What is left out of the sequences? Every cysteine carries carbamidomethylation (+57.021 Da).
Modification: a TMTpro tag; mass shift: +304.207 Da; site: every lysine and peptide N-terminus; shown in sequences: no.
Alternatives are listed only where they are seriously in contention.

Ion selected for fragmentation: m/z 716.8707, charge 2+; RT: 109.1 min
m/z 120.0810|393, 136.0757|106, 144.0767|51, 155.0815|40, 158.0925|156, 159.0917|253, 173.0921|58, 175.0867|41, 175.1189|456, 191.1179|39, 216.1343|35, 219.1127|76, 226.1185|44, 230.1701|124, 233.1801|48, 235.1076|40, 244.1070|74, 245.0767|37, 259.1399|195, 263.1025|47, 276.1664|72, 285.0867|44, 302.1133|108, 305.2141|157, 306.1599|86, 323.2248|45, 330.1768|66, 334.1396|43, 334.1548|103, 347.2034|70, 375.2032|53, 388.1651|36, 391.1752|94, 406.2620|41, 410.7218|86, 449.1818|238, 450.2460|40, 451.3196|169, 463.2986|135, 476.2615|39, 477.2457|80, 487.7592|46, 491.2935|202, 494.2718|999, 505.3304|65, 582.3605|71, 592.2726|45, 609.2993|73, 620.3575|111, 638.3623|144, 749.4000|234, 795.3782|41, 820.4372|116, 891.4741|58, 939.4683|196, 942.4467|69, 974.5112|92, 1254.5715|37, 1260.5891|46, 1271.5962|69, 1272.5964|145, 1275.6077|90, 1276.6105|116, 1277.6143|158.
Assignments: 175.1189 -> y1, 276.1664 -> y2, 347.2034 -> y3, 494.2718 -> y4, 609.2993 -> y5, 795.3782 -> y6, 942.4467 -> y7, 491.2935 -> b1, 638.3623 -> b2, 939.4683 -> b4, 158.0925 -> y1-NH3, 259.1399 -> y2-NH3, 330.1768 -> y3-NH3, 476.2615 -> y4-H2O, 477.2457 -> y4-NH3, 592.2726 -> y5-NH3, 620.3575 -> b2-H2O, 463.2986 -> a1, 155.0815 -> internal AT-H2O, 173.0921 -> internal AT, 191.1179 -> internal FA-CO, 219.1127 -> internal FA, 235.1076 -> internal DF-CO, 263.1025 -> internal DF, 302.1133 -> internal WD, 306.1599 -> internal FW-CO, 334.1396 -> internal DFA, 334.1548 -> internal FW, 449.1818 -> internal FWD, 120.0810 -> immonium F, 159.0917 -> immonium W, 305.2141 -> tag ion
Best match: WFWDFATR (99%)
Formula: C65[13C]7H94N14[15N]2O15
Calculated monoisotopic mass: 1431.7260 Da
Precursor mass error: +0.6 ppm
Cleavages seen: 7 of 7
Protein's organism: Rattus norvegicus
Precursor neutral mass: 1431.727 Da
Residues the ladder does not order: none

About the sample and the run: Sample origin: Rattus norvegicus. The sample: strain: Wistar (RjHan:WI), male; material: liver; fraction: 1. Digest: trypsin. Recorded with HCD fragmentation (instrument: Q Exactive HF).